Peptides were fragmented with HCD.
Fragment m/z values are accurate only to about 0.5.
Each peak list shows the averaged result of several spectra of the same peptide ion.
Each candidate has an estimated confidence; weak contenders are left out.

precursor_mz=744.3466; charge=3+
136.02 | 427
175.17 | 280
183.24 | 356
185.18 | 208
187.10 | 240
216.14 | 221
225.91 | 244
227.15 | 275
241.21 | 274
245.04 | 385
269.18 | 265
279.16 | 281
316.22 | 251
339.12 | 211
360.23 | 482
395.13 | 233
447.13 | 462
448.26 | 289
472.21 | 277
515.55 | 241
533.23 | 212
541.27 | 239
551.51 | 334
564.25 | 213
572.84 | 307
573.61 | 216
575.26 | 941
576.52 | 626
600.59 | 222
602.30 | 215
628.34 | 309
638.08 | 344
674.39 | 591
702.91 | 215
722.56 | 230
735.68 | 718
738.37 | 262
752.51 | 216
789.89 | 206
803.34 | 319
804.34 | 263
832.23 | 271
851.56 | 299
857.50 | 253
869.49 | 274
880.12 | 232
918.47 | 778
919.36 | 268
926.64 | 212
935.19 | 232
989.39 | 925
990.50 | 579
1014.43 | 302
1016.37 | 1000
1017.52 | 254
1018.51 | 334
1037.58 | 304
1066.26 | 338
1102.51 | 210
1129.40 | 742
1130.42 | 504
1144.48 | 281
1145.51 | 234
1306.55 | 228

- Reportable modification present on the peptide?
  Yes; methylthio (MMTS) blocking on C3.

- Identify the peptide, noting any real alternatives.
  {"ALC(mmts)DEHGIMLIADEVQSGAGR": "99%"}

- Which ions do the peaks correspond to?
  175.17: y1; 360.23: y4; 447.13: y5; 575.26: y6; 674.39: y7; 803.34: y8; 918.47: y9; 989.39: y10; 1102.51: y11; 551.51: y11++; 185.18: b2; 1016.37: b9; 1129.40: b10; 316.22: b3-H2O; 738.37: prec-H2O+++; 919.36: y9 13C; 990.50: y10 13C; 1017.52: b9 13C; 1130.42: b10 13C

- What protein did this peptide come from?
  4-aminobutyrate aminotransferase GabT (gabT, P22256), residues 227 to 247.